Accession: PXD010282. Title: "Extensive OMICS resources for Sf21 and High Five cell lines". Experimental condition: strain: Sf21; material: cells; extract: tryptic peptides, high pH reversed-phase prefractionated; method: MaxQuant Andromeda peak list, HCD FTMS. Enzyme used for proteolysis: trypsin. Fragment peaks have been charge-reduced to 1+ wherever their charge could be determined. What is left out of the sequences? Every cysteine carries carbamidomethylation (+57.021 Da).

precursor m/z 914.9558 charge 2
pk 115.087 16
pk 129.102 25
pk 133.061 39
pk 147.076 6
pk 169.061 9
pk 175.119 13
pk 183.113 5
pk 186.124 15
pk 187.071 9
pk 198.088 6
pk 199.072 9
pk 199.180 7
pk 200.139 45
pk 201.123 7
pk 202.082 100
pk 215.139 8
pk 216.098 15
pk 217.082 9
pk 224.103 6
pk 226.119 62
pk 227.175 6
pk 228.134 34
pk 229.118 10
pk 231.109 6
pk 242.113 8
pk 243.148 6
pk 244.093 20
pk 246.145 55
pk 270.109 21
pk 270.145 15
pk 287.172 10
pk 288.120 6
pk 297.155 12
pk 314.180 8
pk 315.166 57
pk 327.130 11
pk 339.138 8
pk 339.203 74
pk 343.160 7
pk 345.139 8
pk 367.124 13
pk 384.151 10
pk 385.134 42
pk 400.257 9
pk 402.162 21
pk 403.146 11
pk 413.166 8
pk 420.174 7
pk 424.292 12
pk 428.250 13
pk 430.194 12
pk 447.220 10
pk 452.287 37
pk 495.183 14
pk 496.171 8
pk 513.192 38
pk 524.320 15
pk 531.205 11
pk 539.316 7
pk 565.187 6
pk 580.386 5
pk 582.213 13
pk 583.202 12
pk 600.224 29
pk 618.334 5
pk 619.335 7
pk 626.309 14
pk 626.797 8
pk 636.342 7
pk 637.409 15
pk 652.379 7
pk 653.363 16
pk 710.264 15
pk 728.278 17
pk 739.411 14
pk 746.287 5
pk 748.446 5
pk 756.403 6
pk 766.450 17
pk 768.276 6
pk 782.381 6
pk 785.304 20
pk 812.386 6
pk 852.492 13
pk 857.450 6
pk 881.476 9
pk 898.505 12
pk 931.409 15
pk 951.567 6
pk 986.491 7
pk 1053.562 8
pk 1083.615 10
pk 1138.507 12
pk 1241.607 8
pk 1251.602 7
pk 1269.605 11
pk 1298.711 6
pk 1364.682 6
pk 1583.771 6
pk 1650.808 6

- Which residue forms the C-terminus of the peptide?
  Asparagine (N)

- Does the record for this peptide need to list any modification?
  None to report.

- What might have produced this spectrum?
  * EGTDQSQGKPQLISNIN | near certain

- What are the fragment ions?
  - y1, 133.061
- y2, 246.145
- y4, 447.220
- y8, 898.505
- y10, 1083.615
- y12, 1298.711
- b2, 187.071
- b3, 288.120
- b4, 403.146
- b5, 531.205
- b9, 931.409
- b12, 1269.605
- b15, 1583.771
- y2-18, 228.134
- y2-17, 229.118
- y3-17, 343.160
- y4-17, 430.194
- y8-17, 881.476
- b2-18, 169.061
- b3-18, 270.109
- b4-18, 385.134
- b5-18, 513.192
- b6-18, 600.224
- b7-18, 728.278
- b8-18, 785.304
- b11-18, 1138.507
- b12-18, 1251.602
- b12-18^2, 626.309
- b12-17^2, 626.797
- b13-18, 1364.682
- a12, 1241.607
- int. ISN-18, 297.155
- int. QGK, 314.180
- int. ISN, 315.166
- int. TDQ-18, 327.130
- int. PQL, 339.203
- int. TDQ, 345.139
- int. GTDQ, 402.162
- int. LISN, 428.250
- int. PQLI, 452.287
- int. PQLIS, 539.316
- int. PQLISN, 653.363

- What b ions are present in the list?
  b2, b3, b4, b5, b9, b12 and b15.

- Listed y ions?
  y1, y2, y4, y8, y10 and y12.

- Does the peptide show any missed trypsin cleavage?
  None present.